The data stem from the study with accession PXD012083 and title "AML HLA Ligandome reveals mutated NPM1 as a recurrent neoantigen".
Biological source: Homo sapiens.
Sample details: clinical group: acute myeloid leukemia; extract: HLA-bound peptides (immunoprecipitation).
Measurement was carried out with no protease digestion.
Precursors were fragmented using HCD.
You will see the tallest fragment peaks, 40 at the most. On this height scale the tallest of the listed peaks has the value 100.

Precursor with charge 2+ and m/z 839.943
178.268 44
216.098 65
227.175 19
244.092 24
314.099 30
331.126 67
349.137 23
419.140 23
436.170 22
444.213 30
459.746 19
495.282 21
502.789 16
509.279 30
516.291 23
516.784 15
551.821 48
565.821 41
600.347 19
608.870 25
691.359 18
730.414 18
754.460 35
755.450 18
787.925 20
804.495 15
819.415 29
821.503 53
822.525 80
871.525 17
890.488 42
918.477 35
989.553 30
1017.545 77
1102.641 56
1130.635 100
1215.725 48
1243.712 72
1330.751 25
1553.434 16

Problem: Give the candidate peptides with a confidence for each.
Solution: DYRQKQVVILSQDS, very high

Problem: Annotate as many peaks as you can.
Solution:
216.098  internal-SQ
227.175  internal-IL
244.092  internal-QD
331.126  y3-H2O
349.137  y3
419.140  y4-NH3
436.170  y4
444.213  internal-LSQD
459.746  b7 2+
509.279  b8 2+
565.821  b9 2+
691.359  b5
819.415  b6
890.488  a7
918.477  b7
989.553  a8
1017.545  b8
1102.641  a9
1130.635  b9
1215.725  a10
1243.712  b10
1330.751  b11

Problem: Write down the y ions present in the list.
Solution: y3 and y4.